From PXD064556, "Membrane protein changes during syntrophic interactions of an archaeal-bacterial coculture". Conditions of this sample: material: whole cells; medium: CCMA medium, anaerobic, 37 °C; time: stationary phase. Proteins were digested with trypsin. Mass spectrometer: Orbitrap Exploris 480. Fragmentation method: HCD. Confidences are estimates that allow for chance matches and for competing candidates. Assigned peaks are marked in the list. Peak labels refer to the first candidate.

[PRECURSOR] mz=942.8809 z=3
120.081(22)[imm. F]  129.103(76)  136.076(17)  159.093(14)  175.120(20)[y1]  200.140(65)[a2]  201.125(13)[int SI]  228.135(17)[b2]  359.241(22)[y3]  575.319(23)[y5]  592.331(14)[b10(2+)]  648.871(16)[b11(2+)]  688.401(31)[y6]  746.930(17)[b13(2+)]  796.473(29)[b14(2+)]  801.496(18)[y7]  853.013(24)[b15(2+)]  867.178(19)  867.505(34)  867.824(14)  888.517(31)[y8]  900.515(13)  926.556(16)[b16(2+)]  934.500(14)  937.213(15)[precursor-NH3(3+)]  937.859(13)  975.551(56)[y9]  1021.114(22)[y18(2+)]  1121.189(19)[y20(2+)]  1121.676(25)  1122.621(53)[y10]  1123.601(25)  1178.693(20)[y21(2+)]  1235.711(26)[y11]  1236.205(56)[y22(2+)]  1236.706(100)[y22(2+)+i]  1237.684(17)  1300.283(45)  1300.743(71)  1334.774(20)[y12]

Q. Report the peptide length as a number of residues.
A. Number of residues: 25.

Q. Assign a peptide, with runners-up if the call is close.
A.
* NIKDDSILQRLPVVLFSSLITDALR	99%

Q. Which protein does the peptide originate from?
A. Chemotaxis protein CheV (cheV-3, Q72DD7, Nitratidesulfovibrio vulgaris), residues 262 to 286.

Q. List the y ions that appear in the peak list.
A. y1, y3, y5, y6, y7, y8, y9, y10, y11, y12, y18, y20, y21 and y22.

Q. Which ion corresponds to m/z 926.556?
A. Ion: b16(2+). m/z: 926.556. Corresponds to the first 16 residues (NIKDDSILQRLPVVLF), charge 2+.